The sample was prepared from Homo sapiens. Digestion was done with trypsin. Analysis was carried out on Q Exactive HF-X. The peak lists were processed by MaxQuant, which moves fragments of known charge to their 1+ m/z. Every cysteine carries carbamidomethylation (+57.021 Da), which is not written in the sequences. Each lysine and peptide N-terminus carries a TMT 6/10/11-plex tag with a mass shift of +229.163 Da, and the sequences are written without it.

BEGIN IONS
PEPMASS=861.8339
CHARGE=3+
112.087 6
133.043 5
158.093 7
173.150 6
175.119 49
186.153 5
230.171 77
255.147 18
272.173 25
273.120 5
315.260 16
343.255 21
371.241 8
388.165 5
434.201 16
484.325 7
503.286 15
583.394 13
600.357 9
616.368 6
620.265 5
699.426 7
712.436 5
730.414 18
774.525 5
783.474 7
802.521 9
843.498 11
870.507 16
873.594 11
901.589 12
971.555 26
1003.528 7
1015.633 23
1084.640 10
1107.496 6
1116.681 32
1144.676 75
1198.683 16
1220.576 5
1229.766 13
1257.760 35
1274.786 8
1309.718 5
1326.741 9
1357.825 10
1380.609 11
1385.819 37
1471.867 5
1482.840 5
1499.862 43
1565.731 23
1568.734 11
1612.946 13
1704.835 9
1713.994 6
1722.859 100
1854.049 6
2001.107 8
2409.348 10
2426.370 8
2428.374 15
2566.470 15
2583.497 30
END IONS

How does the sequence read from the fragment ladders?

Neutral precursor mass: 2582.480 Da, from m/z 861.8339 at charge 3+.

We read the y series from the C-terminus, starting from water plus a proton (19.018):
y1 175.119: +156.101 = R
y2 272.173: +97.054 = P
y3 371.241: +99.068 = V
y4 484.325: +113.084 = L/I
y5 583.394: +99.069 = V
y6 712.436: +129.042 = E
y7 783.474: +71.038 = A
y8 870.507: +87.033 = S
y9 971.555: +101.048 = T
y10 1084.640: +113.085 = L/I
y11 1198.683: +114.043 = N
y12 1326.741: +128.058 = Q
Going from the last y ion to the whole peptide (MH+): 1256.75 = unidentified residues

b series (read from the N-terminus; start 1.007, a proton):
b? 802.521: +801.514 = unidentified residues
b? 901.589: +99.068 = V
b? 1015.633: +114.044 = N
b? 1144.676: +129.043 = E
b? 1257.760: +113.084 = L/I
b? 1385.819: +128.059 = Q
b? 1499.862: +114.043 = N
b? 1612.946: +113.084 = L/I
b? 1713.994: +101.048 = T
b? 2001.107: +287.113 = a mass that would fit T + W

Result: [gap 801.514]VNELQNLTSAEVLVPR, incomplete where a mass is shown. Read L as L or I.

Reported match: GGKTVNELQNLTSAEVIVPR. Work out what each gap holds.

The gap of 801.514 is [+229.1629]-GGK[+229.1629]T, calculated 801.511.
Its calculated mass is 2582.480 Da, and the precursor gives 2582.480.

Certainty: 99%
Peak identities: 175.12 = y1 +R | 272.17 = y2 +P | 371.24 = y3 +V | 484.33 = y4 +I | 583.39 = y5 +V | 712.44 = y6 +E | 783.47 = y7 +A | 870.51 = y8 +S | 971.56 = y9 +T | 1084.64 = y10 +L | 1198.68 = y11 +N | 1326.74 = y12 +Q | 802.52 = b4 | 901.59 = b5 +V | 1015.63 = b6 +N | 1144.68 = b7 +E | 1257.76 = b8 +L | 1385.82 = b9 +Q | 1499.86 = b10 +N | 1612.95 = b11 +L | 1713.99 = b12 +T | 2001.11 = b15 +SAE | 158.09 = y1-NH3 | 255.15 = y2-NH3 | 1309.72 = y12-NH3 | 1482.84 = b10-NH3 | 1854.05 = b14-H2O | 774.53 = a4 | 873.59 = a5 | 1116.68 = a7 | 1229.77 = a8 | 1357.83 = a9 | 1471.87 = a10 | 2583.50 = precursor | 112.09 = R-NH3 immonium | 230.17 = cleaved tag